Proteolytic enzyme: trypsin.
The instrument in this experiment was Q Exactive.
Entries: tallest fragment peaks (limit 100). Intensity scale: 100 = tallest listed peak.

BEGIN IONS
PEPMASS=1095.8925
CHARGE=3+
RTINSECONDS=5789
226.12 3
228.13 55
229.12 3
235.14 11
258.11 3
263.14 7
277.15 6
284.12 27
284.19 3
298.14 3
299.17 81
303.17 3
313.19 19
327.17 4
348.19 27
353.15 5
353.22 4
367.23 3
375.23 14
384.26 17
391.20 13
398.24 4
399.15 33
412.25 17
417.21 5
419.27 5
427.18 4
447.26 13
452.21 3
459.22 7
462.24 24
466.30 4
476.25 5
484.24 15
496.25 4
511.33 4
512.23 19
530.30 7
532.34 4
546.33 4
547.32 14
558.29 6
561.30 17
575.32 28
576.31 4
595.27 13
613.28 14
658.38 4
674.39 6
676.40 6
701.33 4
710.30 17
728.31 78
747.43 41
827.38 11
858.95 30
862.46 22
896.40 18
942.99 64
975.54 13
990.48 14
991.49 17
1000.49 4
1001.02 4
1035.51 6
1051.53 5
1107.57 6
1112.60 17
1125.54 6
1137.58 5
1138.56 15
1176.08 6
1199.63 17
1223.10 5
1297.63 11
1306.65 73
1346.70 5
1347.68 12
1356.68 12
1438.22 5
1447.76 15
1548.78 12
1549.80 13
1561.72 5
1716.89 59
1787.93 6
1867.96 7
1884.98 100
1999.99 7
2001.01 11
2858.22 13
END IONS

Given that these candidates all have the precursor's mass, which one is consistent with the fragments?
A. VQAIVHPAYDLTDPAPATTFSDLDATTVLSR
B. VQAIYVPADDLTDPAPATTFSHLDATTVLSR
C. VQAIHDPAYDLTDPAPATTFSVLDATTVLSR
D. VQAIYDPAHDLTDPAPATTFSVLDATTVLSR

VQAIYVPADDLTDPAPATTFSHLDATTVLSR, choice B. Matched b and y ions per candidate: 9 for A, 24 for B, 8 for C and 9 for D.

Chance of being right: 0.99
Fragment annotation: 228.13 = b2 | 229.12 = internal DL | 235.14 = internal YV-CO | 263.14 = internal YV | 277.15 = internal IY | 284.12 = internal PAD | 299.17 = b3 | 313.19 = internal QAI | 348.19 = internal AIY | 375.23 = y3 | 384.26 = a4 | 399.15 = internal PADD | 412.25 = b4 | 447.26 = internal AIYV | 476.25 = internal QAIY | 512.23 = internal PADDL | 547.32 = a5 | 558.29 = b5-NH3 | 575.32 = b5 | 613.28 = internal PADDLT | 658.38 = y6-H2O | 674.39 = b6 | 676.40 = y6 | 747.43 = y7 | 858.95 = y16^2+ | 862.46 = y8 | 942.99 = y18^2+ | 975.54 = y9 | 991.49 = y19-H2O^2+ | 1000.49 = y19^2+ | 1107.57 = y21^2+ | 1112.60 = y10 | 1199.63 = y11 | 1297.63 = y25-H2O^2+ | 1306.65 = y25^2+ | 1346.70 = y12 | 1447.76 = y13 | 1548.78 = y14 | 1549.80 = y14 13C | 1716.89 = y16 | 1787.93 = y17 | 1867.96 = y18-NH3 | 1884.98 = y18 | 1999.99 = y19 | 2001.01 = y19 13C